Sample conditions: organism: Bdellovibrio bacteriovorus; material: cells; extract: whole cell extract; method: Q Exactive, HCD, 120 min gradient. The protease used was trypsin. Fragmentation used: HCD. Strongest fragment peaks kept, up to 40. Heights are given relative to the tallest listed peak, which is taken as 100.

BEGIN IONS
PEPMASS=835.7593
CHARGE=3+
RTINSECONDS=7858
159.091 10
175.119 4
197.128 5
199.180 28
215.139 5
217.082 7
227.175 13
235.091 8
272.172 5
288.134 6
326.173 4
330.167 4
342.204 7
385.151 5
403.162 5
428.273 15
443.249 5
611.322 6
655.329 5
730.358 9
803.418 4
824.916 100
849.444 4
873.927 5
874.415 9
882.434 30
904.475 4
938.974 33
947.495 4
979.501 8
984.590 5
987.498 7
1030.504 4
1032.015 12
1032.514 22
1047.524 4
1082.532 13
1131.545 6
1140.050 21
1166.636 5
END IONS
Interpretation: LLDTWLDPIEYVSTTGSADRPR
ID confidence: 99%
Modifications: none
Precursor mass error: +0.5 ppm
Intensity explained: 83%
Bonds covered: 11 of 21
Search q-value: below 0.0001
Source protein: Chromosomal replication initiator protein DnaA (dnaA, Q6MRS1)
Location: 24-45
Taxon: Bdellovibrio bacteriovorus
Residues whose order the peaks leave open: P8-E10, Y11-V12, S13-D19
Ions assigned:
175.12	y1
272.17	y2
428.27	y3
1047.52	y10
655.33	y12++
824.92	y15++
882.43	y16++
938.97	y17++
1032.02	y18++
1082.53	y19++
1140.05	y20++
227.18	b2
342.20	b3
443.25	b4
1030.50	y10-NH3
873.93	y16-NH3++
1131.55	y20-NH3++
611.32	b5-H2O
199.18	a2
217.08	int DT
288.13	int TW
326.17	int LDP
330.17	int LDT
385.15	int DTW-H2O
403.16	int DTW
159.09	immonium W
1032.51	y18++ 13C